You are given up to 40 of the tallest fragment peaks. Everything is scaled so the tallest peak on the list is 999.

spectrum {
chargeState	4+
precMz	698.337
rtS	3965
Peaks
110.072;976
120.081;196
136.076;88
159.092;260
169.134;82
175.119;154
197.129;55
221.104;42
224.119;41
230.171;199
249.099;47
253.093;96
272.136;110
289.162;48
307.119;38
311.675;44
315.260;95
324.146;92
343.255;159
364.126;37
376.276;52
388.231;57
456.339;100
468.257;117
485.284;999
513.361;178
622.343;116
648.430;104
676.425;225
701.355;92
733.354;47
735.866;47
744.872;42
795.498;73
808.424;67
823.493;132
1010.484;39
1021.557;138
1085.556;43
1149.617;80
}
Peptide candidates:
#1 (tmt)-ILGYFM(ox)DQHDSVESDWHPVNR: 99%
Mods: a TMT 6/10/11-plex tag on the N-terminus and oxidation on M6
Theoretical neutral mass: 2789.3071 Da
Matched intensity: 92%
Backbone bonds with an ion: 14 of 20
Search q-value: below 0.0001
From protein: Myomesin-3 (Myom3, A2ABU4)
Location: 733-753
Protein's organism: Mus musculus
Identified fragments:
| m/z | ion |
|---|---|
| 175.12 | y1 |
| 289.16 | y2 |
| 388.23 | y3 |
| 485.28 | y4 |
| 622.34 | y5 |
| 311.68 | y5²⁺ |
| 808.42 | y6 |
| 1010.48 | y8 |
| 343.26 | b1 |
| 456.34 | b2 |
| 513.36 | b3 |
| 676.43 | b4 |
| 823.49 | b5 |
| 1085.56 | b7 |
| 733.35 | b10²⁺ |
| 272.14 | y2-NH3 |
| 468.26 | y4-NH3 |
| 1021.56 | b7-CH4SO |
| 1149.62 | b8-CH4SO |
| 315.26 | a1 |
| 648.43 | a4 |
| 795.50 | a5 |
| 169.13 | PV-CO internal |
| 197.13 | PV internal |
| 253.09 | HD internal |
| 324.15 | WH internal |
| 110.07 | H immonium |
| 120.08 | F immonium |
| 136.08 | Y immonium |
| 159.09 | W immonium |
| 230.17 | tag ion |

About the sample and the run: Source organism: Mus musculus. Sample details: material: skeletal muscle. Digestion: trypsin. Measured on Q Exactive HF.